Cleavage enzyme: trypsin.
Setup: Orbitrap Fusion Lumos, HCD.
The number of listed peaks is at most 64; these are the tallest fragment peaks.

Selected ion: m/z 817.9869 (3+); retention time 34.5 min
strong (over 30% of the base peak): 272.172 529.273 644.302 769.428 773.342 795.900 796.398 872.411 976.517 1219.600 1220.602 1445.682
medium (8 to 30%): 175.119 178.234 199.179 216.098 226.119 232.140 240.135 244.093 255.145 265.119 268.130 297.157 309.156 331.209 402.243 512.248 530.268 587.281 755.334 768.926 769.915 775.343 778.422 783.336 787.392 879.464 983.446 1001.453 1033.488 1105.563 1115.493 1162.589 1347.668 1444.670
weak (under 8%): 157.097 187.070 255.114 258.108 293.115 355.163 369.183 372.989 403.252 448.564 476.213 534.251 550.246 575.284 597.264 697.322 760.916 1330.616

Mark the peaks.
175.12 y1; 272.17 y2; 529.27 y4; 644.30 y5; 773.34 y6; 872.41 y7; 1001.45 y8; 1115.49 y9; 293.12 b2; 550.25 b4; 697.32 b5; 255.15 y2-NH3; 512.25 y4-NH3; 755.33 y6-H2O; 983.45 y8-H2O; 265.12 a2; 355.16 int QEP

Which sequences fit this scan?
{"YEKEFGDGS(ph)DENEVEDQEPR": "99%"}